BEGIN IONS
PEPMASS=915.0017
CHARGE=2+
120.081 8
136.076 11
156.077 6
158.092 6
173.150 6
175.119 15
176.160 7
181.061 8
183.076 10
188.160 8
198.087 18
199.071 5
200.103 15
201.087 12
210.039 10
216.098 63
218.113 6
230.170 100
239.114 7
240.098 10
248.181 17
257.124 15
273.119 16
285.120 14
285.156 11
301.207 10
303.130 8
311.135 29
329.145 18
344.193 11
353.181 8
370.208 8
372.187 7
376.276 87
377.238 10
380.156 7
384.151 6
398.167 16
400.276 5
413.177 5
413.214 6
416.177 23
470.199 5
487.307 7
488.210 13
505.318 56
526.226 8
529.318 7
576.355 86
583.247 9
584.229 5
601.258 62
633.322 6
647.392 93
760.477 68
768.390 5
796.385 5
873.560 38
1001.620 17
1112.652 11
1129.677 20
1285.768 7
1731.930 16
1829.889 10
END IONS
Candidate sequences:
- [Acetyl]-ASQSQGVQQLLAAEK[TMT6plex] (near certain)
Modifications: acetylation on the N-terminus and a TMT 6/10/11-plex tag on K15 | Chemical formula: C75[13C]4H134N21[15N]O27 | Intensity explained: 78% | Backbone bonds with an ion: 13 of 14 | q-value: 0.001
Fragment matches:
b2-H2O	183.076
internal SQ-H2O	198.087
b2	201.087
internal SQ	216.098
tag ion	230.170
internal QQ	257.124
internal SQG	273.119
internal SQS-H2O	285.120
internal QGV	285.156
internal SQS	303.130
b3-H2O	311.135
b3	329.145
internal QQL	370.208
internal SQGV	372.187
y1	376.276
b4-H2O	398.167
internal QGVQ	413.214
b4	416.177
y2-H2O	487.307
y2	505.318
b5-H2O	526.226
y3	576.355
b6-H2O	583.247
b6-NH3	584.229
b6	601.258
y4	647.392
y5	760.477
y6	873.560
y7	1001.620
y8-NH3	1112.652
y8	1129.677
y10	1285.768

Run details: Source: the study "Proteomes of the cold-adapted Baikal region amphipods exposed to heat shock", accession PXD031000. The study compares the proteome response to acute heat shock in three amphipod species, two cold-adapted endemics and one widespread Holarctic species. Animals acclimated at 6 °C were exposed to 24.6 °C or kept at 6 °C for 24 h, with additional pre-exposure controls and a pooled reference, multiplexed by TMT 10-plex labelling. Sample details: organism: Eulimnogammarus cyaneus; material: whole body; mixed conditions: heat shock (24.6 °C, 24 h), control 6 °C before and after exposition, pooled reference. Digest: trypsin. Measurements were performed with Q Exactive as the instrument. Note that fragments of known charge are reported as if singly charged.